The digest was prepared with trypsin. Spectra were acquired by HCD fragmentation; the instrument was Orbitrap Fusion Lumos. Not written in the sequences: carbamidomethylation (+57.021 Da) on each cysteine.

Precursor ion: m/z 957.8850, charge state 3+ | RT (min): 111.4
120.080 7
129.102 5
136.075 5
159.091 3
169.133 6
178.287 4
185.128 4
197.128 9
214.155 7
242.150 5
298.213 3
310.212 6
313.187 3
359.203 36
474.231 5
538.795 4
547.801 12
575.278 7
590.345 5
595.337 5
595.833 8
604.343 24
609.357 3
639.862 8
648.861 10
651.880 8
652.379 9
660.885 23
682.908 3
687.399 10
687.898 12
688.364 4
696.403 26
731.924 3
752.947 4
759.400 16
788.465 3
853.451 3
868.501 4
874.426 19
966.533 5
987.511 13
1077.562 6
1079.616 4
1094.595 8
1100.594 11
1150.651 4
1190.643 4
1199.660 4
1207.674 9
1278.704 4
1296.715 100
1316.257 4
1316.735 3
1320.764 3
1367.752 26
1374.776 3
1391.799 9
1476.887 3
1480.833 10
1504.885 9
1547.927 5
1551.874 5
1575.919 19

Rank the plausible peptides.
{"QIGSVIRNPEILAIAPVLLDALTDPSR": 0.99}

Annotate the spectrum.
359.203 y3 | 474.231 y4 | 575.278 y5 | 688.364 y6 | 759.400 y7 | 874.426 y8 | 987.511 y9 | 1100.594 y10 | 1199.660 y11 | 1296.715 y12 | 648.861 y12++ | 1367.752 y13 | 1480.833 y14 | 1551.874 y15 | 242.150 b2 | 868.501 b8 | 1094.595 b10 | 547.801 b10++ | 1207.674 b11 | 604.343 b11++ | 1320.764 b12 | 660.885 b12++ | 1391.799 b13 | 696.403 b13++ | 1504.885 b14 | 752.947 b14++ | 1575.919 b15 | 788.465 b15++ | 1278.704 y12-H2O | 639.862 y12-H2O++ | 1077.562 b10-NH3 | 538.795 b10-H2O++ | 1190.643 b11-NH3 | 595.337 b11-H2O++ | 595.833 b11-NH3++ | 651.880 b12-H2O++ | 1374.776 b13-NH3 | 687.399 b13-H2O++ | 214.155 a2 | 1476.887 a14 | 1547.927 a15 | 169.133 int. PV-CO | 185.128 int. LA | 197.128 int. PV | 298.213 int. ILA | 310.212 int. PVL | 609.357 int. PVLLDA | 652.379 b12-H2O++ M+1 | 687.898 b13-H2O++ M+1

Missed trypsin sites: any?
1 left uncut: after R7.

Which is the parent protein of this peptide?
Stalled ribosome sensor GCN1 (GCN1, Q92616), residues 1564 to 1590.

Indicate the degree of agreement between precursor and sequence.
Taking 957.8816 as the calculated m/z, the error equals +3.6 ppm.

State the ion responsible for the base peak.
That's y12 at m/z 1296.715, in other words the last 12 residues (PVLLDALTDPSR), charge 1+.